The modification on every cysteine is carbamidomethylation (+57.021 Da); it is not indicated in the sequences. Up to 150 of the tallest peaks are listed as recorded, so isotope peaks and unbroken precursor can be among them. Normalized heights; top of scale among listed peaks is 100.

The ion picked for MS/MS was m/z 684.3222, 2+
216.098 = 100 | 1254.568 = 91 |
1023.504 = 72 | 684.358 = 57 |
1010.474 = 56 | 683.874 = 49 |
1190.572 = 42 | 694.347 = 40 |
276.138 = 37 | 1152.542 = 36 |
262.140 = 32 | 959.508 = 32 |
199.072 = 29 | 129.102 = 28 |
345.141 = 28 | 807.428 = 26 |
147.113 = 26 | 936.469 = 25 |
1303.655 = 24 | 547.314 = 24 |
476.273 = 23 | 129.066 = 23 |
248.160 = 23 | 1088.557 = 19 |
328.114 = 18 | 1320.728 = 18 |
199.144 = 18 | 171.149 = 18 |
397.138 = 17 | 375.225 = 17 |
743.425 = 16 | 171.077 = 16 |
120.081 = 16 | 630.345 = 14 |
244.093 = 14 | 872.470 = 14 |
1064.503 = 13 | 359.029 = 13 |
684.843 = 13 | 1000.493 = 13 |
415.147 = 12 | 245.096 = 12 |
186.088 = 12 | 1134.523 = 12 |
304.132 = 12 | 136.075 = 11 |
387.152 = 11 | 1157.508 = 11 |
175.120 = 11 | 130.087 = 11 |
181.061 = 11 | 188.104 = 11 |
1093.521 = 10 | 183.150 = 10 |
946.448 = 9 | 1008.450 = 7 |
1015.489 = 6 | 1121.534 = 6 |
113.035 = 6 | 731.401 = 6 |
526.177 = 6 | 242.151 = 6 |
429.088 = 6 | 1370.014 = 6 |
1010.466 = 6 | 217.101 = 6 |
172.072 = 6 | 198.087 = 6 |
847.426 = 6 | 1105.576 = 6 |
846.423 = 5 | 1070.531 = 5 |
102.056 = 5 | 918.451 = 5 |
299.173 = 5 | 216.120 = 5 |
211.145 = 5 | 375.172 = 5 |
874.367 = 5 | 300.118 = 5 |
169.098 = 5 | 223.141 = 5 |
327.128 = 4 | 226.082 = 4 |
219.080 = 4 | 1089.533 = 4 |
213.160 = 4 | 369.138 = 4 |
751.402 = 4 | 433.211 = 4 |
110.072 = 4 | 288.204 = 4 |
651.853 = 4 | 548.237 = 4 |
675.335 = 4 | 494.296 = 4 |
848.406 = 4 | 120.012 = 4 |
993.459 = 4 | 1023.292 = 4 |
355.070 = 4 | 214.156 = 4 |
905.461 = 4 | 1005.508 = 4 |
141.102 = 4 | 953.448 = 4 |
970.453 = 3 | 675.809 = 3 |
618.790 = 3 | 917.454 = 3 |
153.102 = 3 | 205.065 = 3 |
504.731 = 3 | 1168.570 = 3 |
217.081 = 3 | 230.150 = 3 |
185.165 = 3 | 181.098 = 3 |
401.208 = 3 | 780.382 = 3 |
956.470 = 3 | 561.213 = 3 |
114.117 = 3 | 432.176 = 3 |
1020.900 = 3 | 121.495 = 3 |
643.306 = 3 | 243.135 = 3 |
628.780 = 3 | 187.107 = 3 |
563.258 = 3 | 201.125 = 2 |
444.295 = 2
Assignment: TNESEIM[Oxidation]ATIDK (near certain)
Calculated monoisotopic mass: 1366.6286 Da
Matched intensity: 39%
Cleavages seen: 10 of 11
From protein: ATP synthase subunit alpha (SMACR_05959, A0A8S8ZW40)
Species: Sordaria macrospora
Residues the ladder does not order: T1-N2
Marked peaks: 147.113 y1, 262.140 y2, 375.225 y3, 476.273 y4, 547.314 y5, 694.347 y6, 807.428 y7, 936.469 y8, 1023.504 y9, 1152.542 y10, 216.098 b2, 345.141 b3, 432.176 b4, 561.213 b5, 129.102 y1-H2O, 130.087 y1-NH3, 630.345 y6-CH4SO, 872.470 y8-CH4SO, 959.508 y9-CH4SO, 198.087 b2-H2O, 199.072 b2-NH3, 327.128 b3-H2O, 328.114 b3-NH3, 415.147 b4-NH3, 874.367 b8-H2O, 188.104 a2, 675.809 p-NH3 2+, 433.211 int(IM[Oxidation]AT), 102.056 E immonium, 217.101 b2 iso1

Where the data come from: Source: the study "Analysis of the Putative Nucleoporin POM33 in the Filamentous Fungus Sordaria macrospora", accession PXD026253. Sample species: Sordaria macrospora. The sample: material: mycelium; medium: biomalt maize medium (BMM), liquid; time: 3 days growth; extract: anti-TagRFP-T pulldown, in-gel tryptic digest. Proteins were digested with trypsin. Instrument = Q Exactive HF. Charge deconvolution was applied to those fragments whose charge was readable.